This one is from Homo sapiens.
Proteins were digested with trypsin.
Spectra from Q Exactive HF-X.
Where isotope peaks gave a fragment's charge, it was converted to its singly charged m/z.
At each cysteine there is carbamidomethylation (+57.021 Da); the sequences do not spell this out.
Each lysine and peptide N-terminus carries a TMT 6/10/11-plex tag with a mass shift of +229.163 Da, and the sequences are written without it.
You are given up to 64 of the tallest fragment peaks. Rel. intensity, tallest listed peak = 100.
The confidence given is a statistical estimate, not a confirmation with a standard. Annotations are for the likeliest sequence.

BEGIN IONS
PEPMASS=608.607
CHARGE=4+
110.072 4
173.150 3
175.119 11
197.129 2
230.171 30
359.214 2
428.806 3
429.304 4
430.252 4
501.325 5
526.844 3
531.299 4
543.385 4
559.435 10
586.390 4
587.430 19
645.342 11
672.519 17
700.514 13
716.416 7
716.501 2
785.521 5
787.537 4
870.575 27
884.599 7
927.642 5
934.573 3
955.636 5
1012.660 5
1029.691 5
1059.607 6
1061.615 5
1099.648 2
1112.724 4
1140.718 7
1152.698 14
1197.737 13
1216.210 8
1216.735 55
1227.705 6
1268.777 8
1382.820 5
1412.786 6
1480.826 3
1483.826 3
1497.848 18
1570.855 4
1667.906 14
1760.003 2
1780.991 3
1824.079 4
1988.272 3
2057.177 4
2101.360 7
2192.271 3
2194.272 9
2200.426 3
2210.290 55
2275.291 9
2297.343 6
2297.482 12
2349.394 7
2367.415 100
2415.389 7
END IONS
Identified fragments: 175.119 [y1], 716.501 [y4], 787.537 [y5], 934.573 [y6], 587.430 [b1], 700.514 [b2], 884.599 [b4], 955.636 [b5], 1012.660 [b6], 1140.718 [b7], 1197.737 [b8], 1268.777 [b9], 1382.820 [b10], 1497.848 [b11], 586.390 [y3-NH3], 870.575 [y6-CH4SO], 1099.648 [y8-CH4SO], 1227.705 [y10-CH4SO], 1412.786 [y12-CH4SO], 1483.826 [y13-CH4SO], 1570.855 [y14-CH4SO], 1667.906 [y15-CH4SO], 1780.991 [y16-CH4SO], 1480.826 [b11-NH3], 559.435 [a1], 672.519 [a2], 927.642 [a5], 1112.724 [a7], 1216.210 [precursor(2+)], 230.171 [whole tag]
Candidate peptides:
#1 KLPSAGQGANDM[+15.9949]ALAKR - 0.99
PTMs: oxidation on M12
Formula: C96[13C]12H186N27[15N]3O30S
Theoretical neutral mass: 2430.3985 Da
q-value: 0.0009
Taxon: Homo sapiens
Observed mass: 2430.399 Da
Order not fixed by the main ion series: P3-S4, L14-K16